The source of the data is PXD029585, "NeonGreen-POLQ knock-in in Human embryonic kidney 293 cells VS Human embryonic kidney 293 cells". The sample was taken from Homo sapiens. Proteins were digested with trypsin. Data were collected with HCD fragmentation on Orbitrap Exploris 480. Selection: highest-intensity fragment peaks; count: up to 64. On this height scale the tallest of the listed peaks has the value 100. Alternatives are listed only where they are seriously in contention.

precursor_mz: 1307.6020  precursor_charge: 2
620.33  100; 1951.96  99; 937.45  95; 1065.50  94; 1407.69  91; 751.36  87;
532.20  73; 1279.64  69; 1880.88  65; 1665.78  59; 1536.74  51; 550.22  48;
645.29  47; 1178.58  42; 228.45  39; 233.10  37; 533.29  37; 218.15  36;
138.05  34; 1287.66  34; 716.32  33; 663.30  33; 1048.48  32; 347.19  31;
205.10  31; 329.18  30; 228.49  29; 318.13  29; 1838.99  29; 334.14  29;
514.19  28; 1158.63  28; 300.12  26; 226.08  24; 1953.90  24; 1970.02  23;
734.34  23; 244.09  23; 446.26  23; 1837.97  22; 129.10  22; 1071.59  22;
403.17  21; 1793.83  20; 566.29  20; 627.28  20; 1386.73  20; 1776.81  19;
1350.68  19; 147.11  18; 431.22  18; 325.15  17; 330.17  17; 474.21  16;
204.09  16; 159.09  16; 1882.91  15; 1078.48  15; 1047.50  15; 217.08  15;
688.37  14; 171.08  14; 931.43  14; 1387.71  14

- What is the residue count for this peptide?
  24 amino acid residues.

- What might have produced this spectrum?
  TMTSEIASQEEGATIQWMSSVEAK (confidence 99%)

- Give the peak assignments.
  y(1)-H2O = 129.10; y(1) = 147.11; W immonium = 159.09; a(2) = 205.10; int(SE) = 217.08; y(2) = 218.15; b(2) = 233.10; int(WM) = 318.13; y(3)-H2O = 329.18; y(3)-NH3 = 330.17; b(3) = 334.14; y(3) = 347.19; b(4)-H2O = 403.17; int(TSEI) = 431.22; y(4) = 446.26; b(5)-H2O = 532.20; y(5) = 533.29; b(5) = 550.22; y(6) = 620.33; b(6)-H2O = 645.29; b(6) = 663.30; b(7)-H2O = 716.32; b(7) = 734.34; y(7) = 751.36; y(8) = 937.45; y(9)-H2O = 1047.50; y(9)-NH3 = 1048.48; y(9) = 1065.50; b(10) = 1078.48; y(10) = 1178.58; y(11) = 1279.64; y(12) = 1350.68; y(13) = 1407.69; y(14) = 1536.74; y(15) = 1665.78; y(16)-NH3 = 1776.81; y(16) = 1793.83; y(17) = 1880.88